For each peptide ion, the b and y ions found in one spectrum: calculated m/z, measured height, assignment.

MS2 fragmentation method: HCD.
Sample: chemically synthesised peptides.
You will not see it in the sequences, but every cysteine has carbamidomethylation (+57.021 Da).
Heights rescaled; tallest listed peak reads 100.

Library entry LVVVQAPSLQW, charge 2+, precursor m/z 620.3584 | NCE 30
205.097 100 y1+
213.160 67 b2+
312.228 60 b3+
333.156 31 y2+
411.297 16 b4+
446.240 2 y3+
539.355 19 b5+
610.392 55 b6+
630.325 50 y5+
701.362 23 y6+
707.445 1 b7+
794.477 13 b8+
829.420 3 y7+
907.561 7 b9+
928.489 2 y8+
1035.620 6 b10+

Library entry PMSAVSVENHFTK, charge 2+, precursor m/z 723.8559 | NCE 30
147.113 13 y1+
229.101 54 b2+
248.160 15 y2+
316.133 45 b3+
387.170 63 b4+
395.229 10 y3+
481.241 4 y8++
486.238 21 b5+
526.745 8 b10++
530.775 4 y9++
532.288 13 y4+
566.293 4 y10++
573.270 4 b6+
609.809 14 y11++
646.331 17 y5+
650.803 6 b12++
675.330 12 y12++
775.373 26 y6+
801.381 5 b8+
874.442 23 y7+
915.424 4 b9+
961.474 100 y8+
1052.483 5 b10+
1060.542 42 y9+
1131.579 23 y10+
1199.551 4 b11+
1218.611 78 y11+
1300.599 4 b12+
1349.652 19 y12+

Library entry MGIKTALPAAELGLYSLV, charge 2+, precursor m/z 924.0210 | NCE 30
118.086 1 y1+
189.069 3 b2+
231.170 22 y2+
302.153 6 b3+
318.202 5 y3+
430.248 3 b4+
442.257 12 b9++
477.776 27 b10++
481.266 8 y4+
531.296 5 b5+
542.297 86 b11++
598.839 28 b12++
602.333 22 b6+
627.350 100 b13++
683.892 11 b14++
715.417 93 b7+
764.455 4 y7+
765.423 5 b15++
808.939 3 b16++
812.470 3 b8+
883.507 14 b9+
954.544 23 b10+
1083.587 41 b11+
1132.625 10 y11+
1196.671 20 b12+
1253.692 34 b13+
1366.776 20 b14+
1529.840 5 b15+

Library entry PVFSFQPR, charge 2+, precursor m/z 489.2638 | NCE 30
197.128 27 b2+
272.172 4 y2+
344.197 3 b3+
400.230 2 y3+
547.299 7 y4+
634.331 23 y5+
781.399 100 y6+
880.468 22 y7+

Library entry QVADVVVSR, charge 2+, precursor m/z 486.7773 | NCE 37
175.119 33 y1+
228.134 7 b2+
262.151 17 y2+
299.171 1 b3+
361.219 30 y3+
460.288 54 y4+
559.356 65 y5+
674.383 39 y6+
745.420 100 y7+
844.489 9 y8+

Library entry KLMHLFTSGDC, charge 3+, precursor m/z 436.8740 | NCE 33
179.048 100 y1+
242.186 3 b2+
255.646 4 b4++
294.075 9 y2+
312.189 4 b5++
373.227 5 b3+
385.723 10 b6++
436.247 6 b7++
479.763 3 b8++
508.273 3 b9++
510.286 28 b4+
565.787 5 b10++
623.370 20 b5+
770.438 9 b6+
871.486 3 b7+
1015.539 2 b9+

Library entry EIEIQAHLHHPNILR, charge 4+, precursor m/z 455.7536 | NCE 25
243.134 4 b2+
306.695 26 y5++
375.224 8 y6++
379.553 5 y9+++
401.287 3 y3+
403.232 14 y10+++
443.754 5 y7++
445.918 31 y11+++
483.613 67 y12+++
500.296 8 y8++
515.330 3 y4+
526.627 100 y13+++
564.322 5 y14+++
568.825 14 y9++
604.344 23 y10++
612.383 24 y5+
668.373 14 y11++
749.442 3 y6+
886.501 3 y7+

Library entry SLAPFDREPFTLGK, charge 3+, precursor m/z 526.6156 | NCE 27
147.113 1 y1+
201.123 39 b2+
204.134 5 y2+
272.160 9 b3+
317.218 2 y3+
418.266 1 y4+
474.269 1 y8++
531.783 1 y9++
605.317 7 y10++
653.843 97 y11++
662.387 2 y6+
689.362 100 y12++
745.904 2 y13++

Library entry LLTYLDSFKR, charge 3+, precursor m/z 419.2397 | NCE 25
175.119 5 y1+
227.175 16 b2+
269.161 5 y4++
303.214 2 y2+
326.674 2 y5++
328.223 1 b3+
383.216 15 y6++
450.282 2 y3+
464.748 24 y7++
515.272 100 y8++
537.314 10 y4+
571.814 24 y9++
652.341 21 y5+
765.425 30 y6+
928.489 5 y7+

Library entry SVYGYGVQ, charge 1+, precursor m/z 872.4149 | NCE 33
147.076 100 y1+
187.108 30 b2+
246.145 41 y2+
303.166 18 y3+
350.171 15 b3+
407.193 41 b4+
466.230 25 y4+
523.251 7 y5+
627.277 12 b6+
686.314 17 y6+
726.346 5 b7+

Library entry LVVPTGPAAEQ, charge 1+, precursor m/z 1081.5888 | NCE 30
147.076 3 y1+
213.160 7 b2+
276.119 5 y2+
312.228 3 b3+
347.156 3 y3+
515.246 29 y5+
567.350 3 b6+
572.267 29 y6+
673.315 5 y7+
770.368 100 y8+
806.477 4 b9+
869.436 17 y9+